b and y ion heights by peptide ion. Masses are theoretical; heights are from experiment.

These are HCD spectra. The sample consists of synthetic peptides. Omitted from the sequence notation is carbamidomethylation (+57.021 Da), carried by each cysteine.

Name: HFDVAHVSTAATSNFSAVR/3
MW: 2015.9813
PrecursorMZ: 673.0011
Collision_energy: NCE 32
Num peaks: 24
175.119 160 y1
285.135 240 b2
354.167 999 b6^2
403.701 300 b7^2
432.257 70 y4
447.217 230 b8^2
497.741 110 b9^2
499.230 60 b4
533.259 150 b10^2
568.778 130 b11^2
570.267 569 b5
579.325 90 y5
619.302 60 b12^2
693.368 160 y6
707.326 250 b6
780.400 340 y7
806.394 110 b7
881.448 470 y8
940.469 40 y18^2
952.485 420 y9
1023.522 290 y10
1124.569 240 y11
1211.601 609 y12
1310.670 80 y13

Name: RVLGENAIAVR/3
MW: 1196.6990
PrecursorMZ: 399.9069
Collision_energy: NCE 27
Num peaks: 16
175.119 210 y1
229.658 50 y4^2
256.177 40 b2
274.187 120 y2
278.166 40 b5^2
335.188 20 b6^2
345.224 999 y3
369.261 180 b3
370.706 70 b7^2
426.282 140 b4
458.309 659 y4
529.346 190 y5
555.325 340 b5
643.389 60 y6
669.368 549 b6
740.405 400 b7

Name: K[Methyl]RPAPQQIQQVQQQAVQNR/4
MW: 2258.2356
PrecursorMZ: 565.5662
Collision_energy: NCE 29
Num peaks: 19
289.162 30 y2
354.545 100 b9^3
397.232 90 b10^3
410.743 170 b7^2
417.220 240 y3
467.285 190 b8^2
516.289 380 y4
531.314 480 b9^2
587.326 679 y5
595.344 999 b10^2
644.878 599 b11^2
708.907 470 b12^2
715.385 350 y6
772.936 110 b13^2
836.966 100 b14^2
843.443 370 y7
872.484 50 b15^2
933.563 30 b8
971.502 150 y8

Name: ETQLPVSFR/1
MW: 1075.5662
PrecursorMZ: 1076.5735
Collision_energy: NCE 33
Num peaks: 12
175.119 999 y1
322.187 222 y2
359.156 698 b3
409.219 238 y3
472.240 396 b4
508.288 95 y4
569.293 190 b5
605.341 666 y5
668.361 111 b6
718.425 238 y6
846.483 206 y7
947.531 919 y8

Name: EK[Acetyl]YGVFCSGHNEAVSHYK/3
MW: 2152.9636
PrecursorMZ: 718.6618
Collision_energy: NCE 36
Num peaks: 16
147.113 639 y1
300.155 759 b2
310.176 879 y2
447.235 350 y3
534.267 669 y4
542.762 160 y9^2
614.789 210 y11^2
694.804 999 y12^2
704.373 290 y6
768.338 959 y13^2
817.873 240 y14^2
846.383 819 y15^2
927.915 170 y16^2
947.458 270 y8
1141.538 200 y10
1228.571 260 y11

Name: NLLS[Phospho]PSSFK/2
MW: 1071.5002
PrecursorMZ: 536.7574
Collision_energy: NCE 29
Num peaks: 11
147.113 210 y1
228.134 949 b2
294.181 140 y2
341.218 280 b3
381.213 130 y3
423.194 60 y7^2
468.245 80 y4
479.736 120 y8^2
565.298 999 y5
732.296 559 y6
845.380 679 y7

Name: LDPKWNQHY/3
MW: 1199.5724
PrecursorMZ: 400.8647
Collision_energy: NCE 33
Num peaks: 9
182.081 190 y1
229.118 390 b2
319.140 939 y2
438.212 330 y6^2
447.199 120 y3
486.738 759 y7^2
561.242 340 y4
747.321 999 y5
875.416 350 y6

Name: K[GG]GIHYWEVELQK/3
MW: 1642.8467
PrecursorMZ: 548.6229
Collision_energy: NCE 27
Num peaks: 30
147.113 320 y1
275.171 120 y2
275.658 140 b4^2
300.167 30 b2
308.687 70 y5^2
357.190 120 b5^2
388.255 290 y3
413.251 50 b3
450.230 210 b6^2
466.248 120 y7^2
514.751 330 b7^2
517.298 470 y4
547.779 230 y8^2
550.310 529 b4
564.285 190 b8^2
616.366 639 y5
628.807 290 b9^2
672.851 110 y10^2
685.349 140 b10^2
701.362 400 y11^2
713.373 190 b5
745.409 999 y6
749.378 40 b11^2
899.452 80 b6
931.488 699 y7
1028.495 120 b7
1094.552 180 y8
1127.563 40 b8
1256.606 100 b9
1369.690 40 b10

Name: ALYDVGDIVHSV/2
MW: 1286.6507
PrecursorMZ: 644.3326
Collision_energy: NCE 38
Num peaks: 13
185.128 460 b2
205.118 50 y2
342.177 999 y3
348.192 40 b3
441.246 170 y4
463.219 90 b4
552.272 10 y10^2
554.330 70 y5
669.357 40 y6
726.378 240 y7
825.446 120 y8
940.473 120 y9
1103.537 60 y10

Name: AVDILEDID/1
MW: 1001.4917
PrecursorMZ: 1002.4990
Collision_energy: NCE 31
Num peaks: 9
171.113 100 b2
247.129 40 y2
286.140 999 b3
399.224 669 b4
491.198 10 y4
512.308 210 b5
604.282 20 y5
641.350 80 b6
756.377 140 b7

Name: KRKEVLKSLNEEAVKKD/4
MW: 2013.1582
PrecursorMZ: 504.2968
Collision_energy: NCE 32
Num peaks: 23
134.045 592 y1
262.140 851 y2
280.674 481 y5^2
321.208 185 b5^2
377.750 444 b6^2
390.235 703 y3
409.716 148 y7^2
441.798 407 b7^2
466.738 222 y8^2
485.616 296 b12^3
489.303 666 y4
541.856 333 b9^2
542.341 370 b4
560.340 999 y5
566.796 333 y10^2
598.877 592 b10^2
630.843 370 y11^2
663.399 962 b11^2
689.383 407 y6
727.920 444 b12^2
763.438 185 b13^2
812.973 296 b14^2
818.425 222 y7

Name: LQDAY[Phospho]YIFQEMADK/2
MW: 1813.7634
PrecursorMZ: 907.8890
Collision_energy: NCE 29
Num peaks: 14
147.113 130 y1
242.150 519 b2
262.140 110 y2
357.177 450 b3
428.214 100 b4
593.260 130 y5
671.244 120 b5
721.319 270 y6
868.387 599 y7
981.471 340 y8
1144.534 430 y9
1387.564 340 y10
1458.601 140 y11
1573.628 999 y12

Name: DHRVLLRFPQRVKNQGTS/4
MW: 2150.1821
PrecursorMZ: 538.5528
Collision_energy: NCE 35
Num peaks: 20
106.050 999 y1
205.101 32 b3^2
207.098 460 y2
253.093 111 b2
254.635 32 b4^2
311.177 63 b5^2
409.194 32 b3
421.575 16 b10^3
445.770 111 b7^2
473.609 222 b11^3
506.632 63 b12^3
519.304 95 b8^2
549.330 254 b13^3
557.802 16 y10^2
581.672 95 y15^3
587.345 190 b14^3
630.031 428 b15^3
633.706 48 y16^3
649.038 444 b16^3
682.720 190 b17^3

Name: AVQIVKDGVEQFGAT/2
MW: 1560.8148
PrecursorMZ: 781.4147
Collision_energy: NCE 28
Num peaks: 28
120.066 110 y1
171.113 240 b2
191.103 120 y2
248.124 30 y3
299.171 999 b3
395.193 180 y4
412.255 509 b4
511.324 260 b5
520.293 70 b10^2
523.251 50 y5
584.322 130 b11^2
639.419 10 b6
652.294 20 y6
657.856 70 b12^2
686.367 70 b13^2
696.362 10 y13^2
721.886 10 b14^2
754.446 50 b7
811.467 40 b8
910.536 120 b9
1039.578 120 b10
1051.505 120 y10
1150.574 140 y11
1167.637 190 b11
1263.658 80 y12
1314.705 50 b12
1371.727 30 b13
1391.717 20 y13